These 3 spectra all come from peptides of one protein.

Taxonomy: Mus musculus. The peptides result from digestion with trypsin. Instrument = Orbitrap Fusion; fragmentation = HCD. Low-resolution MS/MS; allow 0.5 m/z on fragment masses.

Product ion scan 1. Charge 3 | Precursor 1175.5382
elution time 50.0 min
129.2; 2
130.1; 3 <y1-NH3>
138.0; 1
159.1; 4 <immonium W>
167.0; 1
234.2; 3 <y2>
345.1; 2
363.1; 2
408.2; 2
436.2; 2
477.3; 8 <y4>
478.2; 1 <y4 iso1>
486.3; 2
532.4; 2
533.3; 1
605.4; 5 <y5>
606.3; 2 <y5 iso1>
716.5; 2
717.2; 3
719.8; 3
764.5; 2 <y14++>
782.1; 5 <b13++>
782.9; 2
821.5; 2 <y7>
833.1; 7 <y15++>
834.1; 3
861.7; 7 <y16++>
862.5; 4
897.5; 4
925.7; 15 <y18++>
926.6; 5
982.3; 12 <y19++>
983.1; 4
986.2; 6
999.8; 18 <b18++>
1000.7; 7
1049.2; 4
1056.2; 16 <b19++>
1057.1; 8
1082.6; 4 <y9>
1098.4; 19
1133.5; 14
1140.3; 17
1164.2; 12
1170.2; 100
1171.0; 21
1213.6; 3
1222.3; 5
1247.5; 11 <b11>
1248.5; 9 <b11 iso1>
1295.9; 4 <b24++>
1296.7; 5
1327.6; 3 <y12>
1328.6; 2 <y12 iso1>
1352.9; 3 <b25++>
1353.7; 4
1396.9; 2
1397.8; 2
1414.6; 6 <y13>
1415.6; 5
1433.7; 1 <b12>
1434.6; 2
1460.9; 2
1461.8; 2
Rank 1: RLSENNCSLDDWEIGAGHLSSSAFNSEKNESK
Confidence: 0.99

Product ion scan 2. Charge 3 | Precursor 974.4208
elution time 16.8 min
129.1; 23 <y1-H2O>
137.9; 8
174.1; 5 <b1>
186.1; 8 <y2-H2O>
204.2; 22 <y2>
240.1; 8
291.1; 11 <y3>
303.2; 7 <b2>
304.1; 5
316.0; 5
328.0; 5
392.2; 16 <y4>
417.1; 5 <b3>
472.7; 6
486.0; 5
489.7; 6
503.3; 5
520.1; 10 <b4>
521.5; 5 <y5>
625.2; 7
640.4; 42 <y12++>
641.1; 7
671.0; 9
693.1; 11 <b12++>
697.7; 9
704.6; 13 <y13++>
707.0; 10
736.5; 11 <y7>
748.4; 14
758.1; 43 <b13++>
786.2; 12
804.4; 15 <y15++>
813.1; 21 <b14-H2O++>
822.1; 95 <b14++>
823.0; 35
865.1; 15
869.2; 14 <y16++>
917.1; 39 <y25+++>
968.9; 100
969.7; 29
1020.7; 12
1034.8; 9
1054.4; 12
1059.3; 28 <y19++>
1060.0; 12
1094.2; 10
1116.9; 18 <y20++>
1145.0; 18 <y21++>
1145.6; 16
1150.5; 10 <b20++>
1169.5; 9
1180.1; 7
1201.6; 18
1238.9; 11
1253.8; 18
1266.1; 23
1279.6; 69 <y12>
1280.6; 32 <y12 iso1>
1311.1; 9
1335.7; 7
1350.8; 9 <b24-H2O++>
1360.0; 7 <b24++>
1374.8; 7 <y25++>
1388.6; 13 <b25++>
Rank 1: (+42.01)-MENCLGDSRHEAEKPETSENTETSGK
Confidence: 0.99

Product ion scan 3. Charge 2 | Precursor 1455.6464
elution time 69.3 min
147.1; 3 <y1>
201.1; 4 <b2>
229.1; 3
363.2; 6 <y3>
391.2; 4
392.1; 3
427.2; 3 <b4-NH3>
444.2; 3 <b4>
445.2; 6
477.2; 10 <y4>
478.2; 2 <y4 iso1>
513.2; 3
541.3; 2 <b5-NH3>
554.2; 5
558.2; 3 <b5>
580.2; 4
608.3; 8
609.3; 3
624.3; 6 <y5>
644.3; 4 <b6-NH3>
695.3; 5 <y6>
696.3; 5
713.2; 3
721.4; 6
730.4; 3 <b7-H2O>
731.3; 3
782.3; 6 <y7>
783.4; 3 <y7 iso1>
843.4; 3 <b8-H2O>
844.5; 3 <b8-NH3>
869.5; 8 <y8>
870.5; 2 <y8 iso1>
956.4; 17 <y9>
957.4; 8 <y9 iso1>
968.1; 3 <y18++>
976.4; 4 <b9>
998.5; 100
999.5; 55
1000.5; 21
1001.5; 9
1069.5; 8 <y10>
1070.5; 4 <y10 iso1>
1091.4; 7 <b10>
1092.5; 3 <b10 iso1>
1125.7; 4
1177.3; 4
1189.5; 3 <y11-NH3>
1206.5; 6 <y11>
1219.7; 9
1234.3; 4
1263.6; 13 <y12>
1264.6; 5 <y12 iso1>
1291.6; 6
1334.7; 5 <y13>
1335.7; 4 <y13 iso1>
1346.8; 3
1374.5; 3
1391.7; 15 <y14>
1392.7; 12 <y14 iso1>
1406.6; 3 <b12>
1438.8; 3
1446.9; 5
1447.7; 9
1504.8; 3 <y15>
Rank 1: LSENNCSLDDWEIGAGHLSSSAFNSEK
Confidence: 0.99

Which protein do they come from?
LIM domain and actin-binding protein 1 (Lima1, Q9ERG0).

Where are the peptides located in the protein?
MENCLGDSRHEAEKPETSENTETSGK (161-186), RLSENNCSLDDWEIGAGHLSSSAFNSEKNESK (223-254), LSENNCSLDDWEIGAGHLSSSAFNSEK (224-250).

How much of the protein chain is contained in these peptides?
58 of the 753 residues, or 8%.